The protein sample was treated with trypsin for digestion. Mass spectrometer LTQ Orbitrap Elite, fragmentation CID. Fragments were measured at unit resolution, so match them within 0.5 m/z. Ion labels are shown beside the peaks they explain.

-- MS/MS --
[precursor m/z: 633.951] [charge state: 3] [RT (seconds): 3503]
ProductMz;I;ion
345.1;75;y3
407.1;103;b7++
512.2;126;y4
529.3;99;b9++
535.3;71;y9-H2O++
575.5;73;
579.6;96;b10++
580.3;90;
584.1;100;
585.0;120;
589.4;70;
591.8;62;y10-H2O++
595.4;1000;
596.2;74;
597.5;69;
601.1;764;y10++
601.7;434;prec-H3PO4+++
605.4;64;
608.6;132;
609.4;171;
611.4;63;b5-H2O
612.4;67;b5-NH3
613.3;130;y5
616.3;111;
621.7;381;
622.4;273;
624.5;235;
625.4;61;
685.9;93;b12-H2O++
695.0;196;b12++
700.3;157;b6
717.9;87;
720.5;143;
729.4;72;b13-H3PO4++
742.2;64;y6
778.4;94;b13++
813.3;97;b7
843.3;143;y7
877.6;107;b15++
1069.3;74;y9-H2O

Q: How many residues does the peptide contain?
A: It contains 16 residues.

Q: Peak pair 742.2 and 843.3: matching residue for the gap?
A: Gap of 101.1 observed, consistent with residue mass 101.0 for threonine (T).

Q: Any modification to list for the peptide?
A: Reportable modification: yes; phosphorylation on S13.

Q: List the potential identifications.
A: HQSYLALDETETS[Phospho]PTK
Confidence in the match: confident, 98%
Competing matches: -

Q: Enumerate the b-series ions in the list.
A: b6, b7, b9, b10, b12, b13 and b15.